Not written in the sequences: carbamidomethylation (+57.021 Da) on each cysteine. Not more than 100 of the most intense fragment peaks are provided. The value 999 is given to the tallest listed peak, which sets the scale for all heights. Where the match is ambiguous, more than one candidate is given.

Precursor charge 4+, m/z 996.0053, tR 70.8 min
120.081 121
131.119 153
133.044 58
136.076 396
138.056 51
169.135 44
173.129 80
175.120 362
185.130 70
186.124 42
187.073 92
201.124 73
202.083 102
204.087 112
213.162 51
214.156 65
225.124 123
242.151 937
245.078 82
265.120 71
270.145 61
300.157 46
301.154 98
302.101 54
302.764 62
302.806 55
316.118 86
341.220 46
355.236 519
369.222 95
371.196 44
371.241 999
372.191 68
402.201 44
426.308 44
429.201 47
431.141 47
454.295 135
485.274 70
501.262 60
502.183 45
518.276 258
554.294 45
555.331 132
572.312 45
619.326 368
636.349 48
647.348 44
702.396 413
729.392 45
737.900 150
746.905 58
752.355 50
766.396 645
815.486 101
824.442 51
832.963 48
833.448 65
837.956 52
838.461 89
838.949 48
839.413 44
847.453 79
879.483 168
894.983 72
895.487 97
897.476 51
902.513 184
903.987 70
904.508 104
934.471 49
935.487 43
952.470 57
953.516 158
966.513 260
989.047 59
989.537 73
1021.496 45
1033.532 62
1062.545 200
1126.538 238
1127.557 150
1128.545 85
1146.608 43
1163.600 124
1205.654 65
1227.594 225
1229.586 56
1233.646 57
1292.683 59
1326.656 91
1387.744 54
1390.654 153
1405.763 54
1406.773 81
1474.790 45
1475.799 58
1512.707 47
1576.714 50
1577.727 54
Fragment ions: 175.120 y1; 371.241 y3; 186.124 y3(2+); 518.276 y4; 619.326 y5; 766.396 y6; 879.483 y7; 966.513 y8; 1126.538 y9; 1227.594 y10; 1390.654 y11; 1576.714 y13; 242.151 b2; 355.236 b3; 1205.654 b11; 1292.683 b12; 1405.763 b13; 746.905 b14(2+); 903.987 b17(2+); 953.516 b18(2+); 989.047 b19(2+); 555.331 y5-64; 702.396 y6-64; 902.513 y8-64; 1062.545 y9-64; 1326.656 y11-64; 225.124 b2-17; 1387.744 b13-18; 1474.790 b14-18; 1475.799 b14-17; 737.900 b14-18(2+); 837.956 b16-18(2+); 838.461 b16-17(2+); 894.983 b17-18(2+); 895.487 b17-17(2+); 214.156 a2; 173.129 internal-LS-28; 185.130 internal-AL; 187.073 internal-AD; 201.124 internal-LS; 202.083 internal-SN; 213.162 internal-LV; 245.078 internal-DE; 265.120 internal-YT; 300.157 internal-LAD; 301.154 internal-SNV; 302.101 internal-DEG; 316.118 internal-ADE; 341.220 internal-QLV; 371.196 internal-ALAD; 372.191 internal-SNVA; 402.201 internal-SISN; 429.201 internal-LADE; 431.141 internal-DEGE; 120.081 F immonium; 133.044 C(cam) immonium; 136.076 Y immonium; 1406.773 b13 13C; 1577.727 y13 13C
Hits:
1. IQLVSSTPHELSISISNVALADEGEYTCSIFTM[Oxidation]PVR (confident, 99%)
Mass error: +9.4 ppm
Share of listed intensity explained: 78%
Stretches of unproven order: I1-Q2, V4-L11, I15-N17, L20-E23, G24-E25, P34-V35

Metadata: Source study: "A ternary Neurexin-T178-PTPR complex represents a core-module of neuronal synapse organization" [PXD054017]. Species in the dataset: Mus musculus and Rattus norvegicus. Digestion of the proteins employed trypsin. Ion dissociation was performed by HCD.